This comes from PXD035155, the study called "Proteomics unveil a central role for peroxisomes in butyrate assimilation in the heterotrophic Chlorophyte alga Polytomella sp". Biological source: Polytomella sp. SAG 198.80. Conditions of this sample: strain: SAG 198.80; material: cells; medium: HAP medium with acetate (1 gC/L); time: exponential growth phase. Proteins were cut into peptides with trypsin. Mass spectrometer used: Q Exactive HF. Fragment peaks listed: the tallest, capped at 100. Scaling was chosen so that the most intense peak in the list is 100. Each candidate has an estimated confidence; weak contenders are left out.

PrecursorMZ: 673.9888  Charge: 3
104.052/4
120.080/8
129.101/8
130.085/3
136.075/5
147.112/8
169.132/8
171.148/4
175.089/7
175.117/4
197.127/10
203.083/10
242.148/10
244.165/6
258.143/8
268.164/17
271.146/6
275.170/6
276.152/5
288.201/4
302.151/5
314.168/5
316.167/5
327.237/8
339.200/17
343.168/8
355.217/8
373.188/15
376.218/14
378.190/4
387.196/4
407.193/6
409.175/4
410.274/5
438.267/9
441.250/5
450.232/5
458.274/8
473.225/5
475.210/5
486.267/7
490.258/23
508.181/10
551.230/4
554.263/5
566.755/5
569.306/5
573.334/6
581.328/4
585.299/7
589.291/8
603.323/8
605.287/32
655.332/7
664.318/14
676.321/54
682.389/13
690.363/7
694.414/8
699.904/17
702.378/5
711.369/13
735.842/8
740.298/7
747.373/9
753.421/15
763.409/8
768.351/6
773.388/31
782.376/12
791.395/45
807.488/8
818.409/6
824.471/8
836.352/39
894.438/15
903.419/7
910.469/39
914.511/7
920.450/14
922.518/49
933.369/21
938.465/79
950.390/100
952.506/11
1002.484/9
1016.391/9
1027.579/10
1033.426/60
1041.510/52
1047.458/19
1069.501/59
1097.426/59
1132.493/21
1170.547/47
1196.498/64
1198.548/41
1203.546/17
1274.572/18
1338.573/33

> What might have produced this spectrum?
* MALGLPVAAVM(ox)NC(cam)ADNTGAK (confidence 99%)

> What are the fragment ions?
147.112: y1, 275.170: y3, 376.218: y4, 490.258: y5, 605.287: y6, 676.321: y7, 836.352: y8, 950.390: y9, 1097.426: y10, 1196.498: y11, 1338.573: y13, 203.083: b2, 316.167: b3, 373.188: b4, 486.267: b5, 682.389: b7, 753.421: b8, 824.471: b9, 129.101: y1-H2O, 130.085: y1-NH3, 258.143: y3-NH3, 473.225: y5-NH3, 933.369: y9-NH3, 1033.426: y10-CH4SO, 1132.493: y11-CH4SO, 1274.572: y13-CH4SO, 175.089: a2, 458.274: a5, 242.148: ALG internal, 268.164: GLP internal, 339.200: PVAA internal, 438.267: PVAAV internal, 585.299: PVAAVM(ox) internal, 104.052: immonium M

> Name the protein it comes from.
60S ribosomal protein L23 (PPAR00522_LOCUS13739, A0A7S0YIV3, Polytomella parva), residues 16 to 35.